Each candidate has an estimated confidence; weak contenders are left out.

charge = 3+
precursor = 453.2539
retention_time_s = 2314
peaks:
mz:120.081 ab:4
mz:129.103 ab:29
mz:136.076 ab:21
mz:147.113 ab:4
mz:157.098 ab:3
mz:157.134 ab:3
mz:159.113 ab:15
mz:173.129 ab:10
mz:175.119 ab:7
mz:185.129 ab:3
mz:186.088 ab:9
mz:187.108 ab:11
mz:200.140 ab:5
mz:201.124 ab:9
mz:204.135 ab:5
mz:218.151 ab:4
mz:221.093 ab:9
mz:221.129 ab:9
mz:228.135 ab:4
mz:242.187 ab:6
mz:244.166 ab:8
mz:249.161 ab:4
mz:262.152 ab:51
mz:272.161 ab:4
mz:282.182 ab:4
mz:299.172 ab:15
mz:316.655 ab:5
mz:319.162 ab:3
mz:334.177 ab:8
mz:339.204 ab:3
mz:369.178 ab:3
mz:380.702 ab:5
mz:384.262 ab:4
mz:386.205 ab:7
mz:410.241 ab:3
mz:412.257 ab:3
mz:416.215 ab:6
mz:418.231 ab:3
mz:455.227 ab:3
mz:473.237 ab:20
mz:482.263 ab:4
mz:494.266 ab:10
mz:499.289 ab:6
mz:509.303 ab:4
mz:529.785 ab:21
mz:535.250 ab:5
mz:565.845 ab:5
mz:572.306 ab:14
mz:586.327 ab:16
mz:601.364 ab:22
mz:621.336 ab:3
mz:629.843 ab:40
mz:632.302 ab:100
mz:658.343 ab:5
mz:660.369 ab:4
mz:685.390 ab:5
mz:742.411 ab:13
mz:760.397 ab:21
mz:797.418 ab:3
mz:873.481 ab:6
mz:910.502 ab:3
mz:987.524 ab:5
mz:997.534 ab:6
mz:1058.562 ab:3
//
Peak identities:
int. LA-CO 157.134
a2 159.113
int. SL-CO 173.129
y1 175.119
int. LA 185.129
int. AN 186.088
b2 187.108
int. NL-CO 200.140
int. SL 201.124
int. NL 228.135
int. LK 242.187
y2 262.152
int. SLA 272.161
b3-H2O 282.182
int. LAN 299.172
y6²⁺ 316.655
y7²⁺ 380.702
int. SLAN 386.205
b8²⁺ 412.257
y9²⁺ 494.266
y10²⁺ 529.785
y5 535.250
y11²⁺ 586.327
y12-NH3²⁺ 621.336
y12²⁺ 629.843
y6 632.302
y7 760.397
y8 873.481
y9 987.524
y10 1058.562
Best match: VSLANLKPSADSR [very strong, 99%]
Bond coverage: 10 of 12; Observed mass: 1356.740 Da

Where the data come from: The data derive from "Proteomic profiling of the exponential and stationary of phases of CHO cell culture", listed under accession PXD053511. Species: Cricetulus griseus. Sample conditions: strain: CHO-K1GS (non-antibody producing); material: cell pellet; medium: CD FortiCHO with 4 mM L-glutamine; treatment: cycloheximide before harvest; dose: 100 µg/ml for 5 min; time: 96 h (exponential phase). The protease here was trypsin. Note that the data were acquired on Orbitrap Eclipse with HCD fragmentation.